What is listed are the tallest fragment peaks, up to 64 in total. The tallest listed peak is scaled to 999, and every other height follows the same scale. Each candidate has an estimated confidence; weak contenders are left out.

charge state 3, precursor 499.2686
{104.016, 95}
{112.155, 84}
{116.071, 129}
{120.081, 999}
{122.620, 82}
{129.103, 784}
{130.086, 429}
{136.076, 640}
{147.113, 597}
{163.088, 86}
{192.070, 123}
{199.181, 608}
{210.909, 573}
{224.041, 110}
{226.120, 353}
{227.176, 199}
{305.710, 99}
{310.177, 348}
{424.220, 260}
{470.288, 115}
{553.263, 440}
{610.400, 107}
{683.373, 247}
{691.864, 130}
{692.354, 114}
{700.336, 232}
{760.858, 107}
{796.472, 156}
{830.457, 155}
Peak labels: 147.113 y(1), 310.177 y(2), 424.220 y(3), 553.263 y(4), 700.336 y(5), 691.864 y(11)^2, 227.176 b(2), 610.400 b(5), 305.710 b(5)^2, 796.472 b(7), 129.103 y(1)-H2O, 130.086 y(1)-NH3, 199.181 a(2), 120.081 F immonium, 136.076 Y immonium
Candidates:
* LLRVQADFENYK - near certain, 99%
PTMs: none | Monoisotopic mass: 1494.7831 Da | Precursor mass error: +0.6 ppm | Explained intensity: 72% | Bonds covered: 8 of 11 | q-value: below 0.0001 | Source protein: Protein GrpE (grpE, P15874) | Residues: 56-67 | Protein's organism: Bacillus subtilis | Residues whose order the peaks leave open: R3-Q5, A6-D7

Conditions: Sample: Bacillus subtilis subsp. subtilis str. 168. Experimental condition: strain: 168. Digestion was done with trypsin. Acquisition was done on Q Exactive.